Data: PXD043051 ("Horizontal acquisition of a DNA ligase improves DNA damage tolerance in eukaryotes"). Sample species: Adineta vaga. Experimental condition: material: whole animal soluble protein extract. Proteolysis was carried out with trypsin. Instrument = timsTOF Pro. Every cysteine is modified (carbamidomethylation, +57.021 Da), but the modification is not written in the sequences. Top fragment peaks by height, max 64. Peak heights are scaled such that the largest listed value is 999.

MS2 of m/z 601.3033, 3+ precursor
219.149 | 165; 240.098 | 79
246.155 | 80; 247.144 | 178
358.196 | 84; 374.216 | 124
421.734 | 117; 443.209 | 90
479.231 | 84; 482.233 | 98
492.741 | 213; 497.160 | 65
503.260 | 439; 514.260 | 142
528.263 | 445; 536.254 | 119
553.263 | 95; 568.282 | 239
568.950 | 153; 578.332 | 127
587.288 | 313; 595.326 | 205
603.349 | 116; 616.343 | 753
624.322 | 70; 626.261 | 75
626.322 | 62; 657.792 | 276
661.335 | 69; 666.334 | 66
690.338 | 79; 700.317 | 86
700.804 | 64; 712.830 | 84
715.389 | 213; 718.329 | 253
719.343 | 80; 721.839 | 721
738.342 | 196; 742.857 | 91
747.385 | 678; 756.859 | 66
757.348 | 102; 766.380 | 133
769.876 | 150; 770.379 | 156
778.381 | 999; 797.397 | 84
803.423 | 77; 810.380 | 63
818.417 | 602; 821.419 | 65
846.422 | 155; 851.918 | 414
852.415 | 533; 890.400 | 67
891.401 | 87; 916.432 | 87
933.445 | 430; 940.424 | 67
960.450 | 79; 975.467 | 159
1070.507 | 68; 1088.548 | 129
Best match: VFLKDEHDAMLEQAR 0.99
Mods: none
Theoretical neutral mass: 1800.8829 Da
Precursor error: +2.9 ppm
Intensity explained: 64%
Observed mass: 1800.888 Da
What each peak is: 219.149 -> a2; 246.155 -> y2; 247.144 -> b2; 374.216 -> y3; 492.741 -> b8++; 497.160 -> internal DEHD; 503.260 -> y4; 528.263 -> b9++; 568.282 -> y14+++; 603.349 -> b5; 616.343 -> y5; 657.792 -> y11++; 712.830 -> y12-H2O++; 721.839 -> y12++; 747.385 -> y6; 769.876 -> b13-H2O++; 770.379 -> b13-H2O++ isotope; 778.381 -> y13++; 818.417 -> y7; 851.918 -> y14++; 852.415 -> b7-NH3; 916.432 -> y8-NH3; 933.445 -> y8; 1070.507 -> y9